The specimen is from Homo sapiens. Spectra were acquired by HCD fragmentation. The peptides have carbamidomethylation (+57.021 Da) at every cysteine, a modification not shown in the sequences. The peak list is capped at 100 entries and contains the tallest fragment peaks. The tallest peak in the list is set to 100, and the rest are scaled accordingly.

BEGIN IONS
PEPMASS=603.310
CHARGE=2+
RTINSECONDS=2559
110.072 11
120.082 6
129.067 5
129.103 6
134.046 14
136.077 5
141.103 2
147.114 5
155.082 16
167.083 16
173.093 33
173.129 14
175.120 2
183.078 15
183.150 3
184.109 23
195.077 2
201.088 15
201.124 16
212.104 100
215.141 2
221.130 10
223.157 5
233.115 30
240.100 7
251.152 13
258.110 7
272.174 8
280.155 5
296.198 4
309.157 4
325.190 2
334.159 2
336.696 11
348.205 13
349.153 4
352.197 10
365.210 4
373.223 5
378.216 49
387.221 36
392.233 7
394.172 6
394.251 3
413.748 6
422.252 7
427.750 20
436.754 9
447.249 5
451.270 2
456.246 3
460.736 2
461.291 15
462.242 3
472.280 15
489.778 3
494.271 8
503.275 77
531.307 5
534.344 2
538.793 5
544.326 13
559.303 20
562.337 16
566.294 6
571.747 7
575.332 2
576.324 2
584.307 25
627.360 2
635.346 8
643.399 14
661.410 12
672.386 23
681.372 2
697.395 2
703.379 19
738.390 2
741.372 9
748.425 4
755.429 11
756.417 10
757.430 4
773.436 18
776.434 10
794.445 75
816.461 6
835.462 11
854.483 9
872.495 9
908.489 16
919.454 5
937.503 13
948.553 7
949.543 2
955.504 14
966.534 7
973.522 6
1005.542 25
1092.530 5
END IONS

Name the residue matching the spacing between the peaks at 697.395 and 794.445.
The step is 97.050; proline (P) has residue mass 97.053 and matches it.

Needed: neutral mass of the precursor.
1204.605 Da, calculated as (m/z − 1.00728) × 2.

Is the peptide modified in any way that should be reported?
Modifications to report: none.

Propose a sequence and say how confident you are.
EAPNPIHLTVD (prob. 90%)

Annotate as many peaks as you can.
  134.05 y1
  233.12 y2
  334.16 y3
  447.25 y4
  584.31 y5
  697.40 y6
  794.45 y7
  908.49 y8
  1005.54 y9
  503.28 y9++
  538.79 y10++
  201.09 b2
  973.52 b9
  566.29 y5-H2O
  776.43 y7-H2O
  494.27 y9-H2O++
  183.08 b2-H2O
  394.17 b4-H2O
  741.37 b7-H2O
  955.50 b9-H2O
  173.09 a2
  309.16 internal-PNP
  325.19 internal-NPI
  348.21 internal-PIH
  352.20 internal-HLT
  451.27 internal-HLTV
  461.29 internal-PIHL
  559.30 internal-PNPIH
  562.34 internal-PIHLT
  661.41 internal-PIHLTV
  672.39 internal-PNPIHL
  110.07 imm. H